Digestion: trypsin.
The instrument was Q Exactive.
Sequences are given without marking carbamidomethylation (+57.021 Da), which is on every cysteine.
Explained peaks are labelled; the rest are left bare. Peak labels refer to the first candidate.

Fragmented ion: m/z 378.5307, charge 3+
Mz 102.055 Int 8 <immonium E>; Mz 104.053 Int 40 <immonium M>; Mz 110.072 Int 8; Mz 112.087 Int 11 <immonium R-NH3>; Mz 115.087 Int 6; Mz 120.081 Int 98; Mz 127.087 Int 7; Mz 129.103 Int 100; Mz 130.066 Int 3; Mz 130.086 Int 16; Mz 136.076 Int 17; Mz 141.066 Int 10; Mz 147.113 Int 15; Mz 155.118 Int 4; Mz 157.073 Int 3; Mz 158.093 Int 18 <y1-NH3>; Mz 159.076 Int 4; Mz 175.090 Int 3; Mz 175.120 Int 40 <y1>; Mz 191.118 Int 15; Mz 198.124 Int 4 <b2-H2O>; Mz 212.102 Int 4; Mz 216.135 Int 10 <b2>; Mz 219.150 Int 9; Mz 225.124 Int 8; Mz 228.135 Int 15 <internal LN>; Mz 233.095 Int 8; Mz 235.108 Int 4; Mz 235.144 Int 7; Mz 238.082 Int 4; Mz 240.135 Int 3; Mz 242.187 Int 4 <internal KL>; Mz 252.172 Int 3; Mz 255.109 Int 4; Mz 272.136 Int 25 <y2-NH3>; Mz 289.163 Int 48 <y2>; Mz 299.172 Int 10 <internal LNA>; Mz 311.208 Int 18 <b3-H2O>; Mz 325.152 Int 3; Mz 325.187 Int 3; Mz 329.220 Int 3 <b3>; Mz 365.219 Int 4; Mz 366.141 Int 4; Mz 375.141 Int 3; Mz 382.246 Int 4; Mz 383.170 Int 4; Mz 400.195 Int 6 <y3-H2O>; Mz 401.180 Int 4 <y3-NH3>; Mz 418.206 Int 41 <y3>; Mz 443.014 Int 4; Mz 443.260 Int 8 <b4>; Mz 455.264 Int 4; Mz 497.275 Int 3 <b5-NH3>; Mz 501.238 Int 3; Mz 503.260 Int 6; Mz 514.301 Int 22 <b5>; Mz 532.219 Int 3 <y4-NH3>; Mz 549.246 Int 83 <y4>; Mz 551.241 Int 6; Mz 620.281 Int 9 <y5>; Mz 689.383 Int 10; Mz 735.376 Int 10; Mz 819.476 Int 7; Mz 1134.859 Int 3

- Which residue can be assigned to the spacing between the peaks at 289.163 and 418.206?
  The difference is 129.043, which corresponds to glutamate (E), residue mass 129.043.

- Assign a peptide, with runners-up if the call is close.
    SKLNAAMENR [98%]